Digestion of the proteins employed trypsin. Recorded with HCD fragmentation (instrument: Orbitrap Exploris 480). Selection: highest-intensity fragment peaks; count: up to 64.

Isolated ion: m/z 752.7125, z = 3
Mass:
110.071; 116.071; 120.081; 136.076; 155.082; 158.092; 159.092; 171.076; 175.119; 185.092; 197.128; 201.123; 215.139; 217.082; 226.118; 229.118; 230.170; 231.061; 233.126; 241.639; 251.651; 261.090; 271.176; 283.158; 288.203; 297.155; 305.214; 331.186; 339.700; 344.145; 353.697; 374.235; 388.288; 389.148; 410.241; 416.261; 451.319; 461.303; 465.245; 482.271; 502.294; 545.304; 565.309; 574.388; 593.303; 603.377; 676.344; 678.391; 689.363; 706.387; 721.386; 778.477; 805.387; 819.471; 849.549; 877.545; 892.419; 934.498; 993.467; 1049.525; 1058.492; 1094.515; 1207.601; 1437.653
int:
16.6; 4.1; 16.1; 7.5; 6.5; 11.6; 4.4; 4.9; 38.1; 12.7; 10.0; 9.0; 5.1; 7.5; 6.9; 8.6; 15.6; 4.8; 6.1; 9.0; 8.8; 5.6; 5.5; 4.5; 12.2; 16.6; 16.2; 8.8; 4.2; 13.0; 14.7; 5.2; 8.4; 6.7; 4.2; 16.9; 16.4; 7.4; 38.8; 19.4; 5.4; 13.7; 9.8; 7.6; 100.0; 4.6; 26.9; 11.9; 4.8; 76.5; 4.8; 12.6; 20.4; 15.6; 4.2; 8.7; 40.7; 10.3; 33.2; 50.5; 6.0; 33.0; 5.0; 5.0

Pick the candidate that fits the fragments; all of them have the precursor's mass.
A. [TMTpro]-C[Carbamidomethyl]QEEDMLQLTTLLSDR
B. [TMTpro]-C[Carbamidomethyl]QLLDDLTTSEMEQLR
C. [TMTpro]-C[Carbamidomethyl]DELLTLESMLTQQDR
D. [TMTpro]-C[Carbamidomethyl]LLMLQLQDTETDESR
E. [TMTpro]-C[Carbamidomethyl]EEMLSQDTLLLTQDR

B, that is, [TMTpro]-C[Carbamidomethyl]QLLDDLTTSEMEQLR.

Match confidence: confident
Peak assignments: y1+ (175.119), y2+ (288.203), y3+ (416.261), y4+ (545.304), y5+ (676.344), y6+ (805.387), y7+ (892.419), y8+ (993.467), y9+ (1094.515), y10+ (1207.601), y12+ (1437.653), b1+ (465.245), b2+ (593.303), b3+ (706.387), b4+ (819.471), b5+ (934.498), b6+ (1049.525), y1-NH3+ (158.092), y2-NH3+ (271.176), b3-NH3+ (689.363), a2+ (565.309), a3+ (678.391), int LT-H2O (197.128), int LD-CO (201.123), int LT (215.139), int SE (217.082), int LD (229.118), int DD (231.061), int EM (261.090), int LDD (344.145), int MEQ (389.148), intact tag (305.214)